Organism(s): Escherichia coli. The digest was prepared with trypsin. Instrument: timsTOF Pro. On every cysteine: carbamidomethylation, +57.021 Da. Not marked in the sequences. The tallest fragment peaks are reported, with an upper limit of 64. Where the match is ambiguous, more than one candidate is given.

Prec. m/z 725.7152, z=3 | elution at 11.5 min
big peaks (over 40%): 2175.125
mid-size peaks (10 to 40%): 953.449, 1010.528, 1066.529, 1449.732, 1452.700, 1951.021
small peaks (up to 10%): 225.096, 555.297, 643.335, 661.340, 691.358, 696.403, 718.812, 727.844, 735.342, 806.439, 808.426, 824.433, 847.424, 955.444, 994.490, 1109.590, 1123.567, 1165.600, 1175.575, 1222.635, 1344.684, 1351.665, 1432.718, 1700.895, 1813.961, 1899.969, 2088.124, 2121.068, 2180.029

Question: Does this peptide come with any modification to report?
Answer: None.

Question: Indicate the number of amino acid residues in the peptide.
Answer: Length: 19 residues.

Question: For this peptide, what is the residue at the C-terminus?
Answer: Lysine, i.e. K.

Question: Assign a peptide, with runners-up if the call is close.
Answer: SHHISVYEIVGEQGLLHEK 0.99

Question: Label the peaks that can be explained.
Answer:
225.096 b2+
555.297 y10++
643.335 b6-H2O+
661.340 b6+
696.403 y6+
806.439 y7-H2O+
953.449 b8+
1010.528 y9+
1066.529 b9+
1109.590 y10+
1165.600 b10+
1222.635 b11+
1351.665 b12+
1700.895 y15+
1813.961 y16+
1899.969 b17+
1951.021 y17+
2175.125 precursor+

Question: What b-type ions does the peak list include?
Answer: b2, b6, b8, b9, b10, b11, b12 and b17.

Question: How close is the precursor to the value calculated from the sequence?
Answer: That is an error of +5.4 ppm, since the calculated m/z is 725.7113.

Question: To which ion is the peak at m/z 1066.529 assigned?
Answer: m/z: 1066.529 | Ion: b9+ | Description: the first 9 residues (SHHISVYEI), charge 1+

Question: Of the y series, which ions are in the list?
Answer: y6, y9, y10, y15, y16 and y17.